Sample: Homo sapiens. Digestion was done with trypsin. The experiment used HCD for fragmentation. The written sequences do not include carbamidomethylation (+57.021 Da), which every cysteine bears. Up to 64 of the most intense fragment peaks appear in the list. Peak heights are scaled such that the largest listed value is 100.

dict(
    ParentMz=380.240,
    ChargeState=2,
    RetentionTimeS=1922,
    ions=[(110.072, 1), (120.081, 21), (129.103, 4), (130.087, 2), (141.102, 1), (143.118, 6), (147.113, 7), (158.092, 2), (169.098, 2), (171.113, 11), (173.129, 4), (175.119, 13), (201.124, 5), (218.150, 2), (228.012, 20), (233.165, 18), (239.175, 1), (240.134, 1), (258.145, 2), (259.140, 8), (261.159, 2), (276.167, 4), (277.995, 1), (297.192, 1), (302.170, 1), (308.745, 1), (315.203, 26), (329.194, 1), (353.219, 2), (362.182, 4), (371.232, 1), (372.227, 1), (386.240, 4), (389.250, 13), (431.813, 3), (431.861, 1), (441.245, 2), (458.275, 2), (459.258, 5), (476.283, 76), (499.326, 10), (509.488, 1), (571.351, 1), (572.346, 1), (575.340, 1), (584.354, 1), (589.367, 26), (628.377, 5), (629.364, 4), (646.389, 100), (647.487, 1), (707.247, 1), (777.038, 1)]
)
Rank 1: IGISLTR
Est. probability: 95%
Modifications: none | Formula: C33H62N10O10 | Theoretical neutral mass: 758.4650 Da | Matched intensity: 67%
Labelled peaks:
143.118	a2
158.092	y1-NH3
171.113	b2
173.129	int(IS-CO)
175.119	y1
201.124	int(IS)
240.134	int(GIS-H2O)
258.145	int(GIS)
259.140	y2-NH3
276.167	y2
302.170	int(SLT)
353.219	b4-H2O
371.232	b4
372.227	y3-NH3
389.250	y3
458.275	y4-H2O
459.258	y4-NH3
476.283	y4
571.351	y5-H2O
572.346	y5-NH3
589.367	y5
628.377	y6-H2O
629.364	y6-NH3
646.389	y6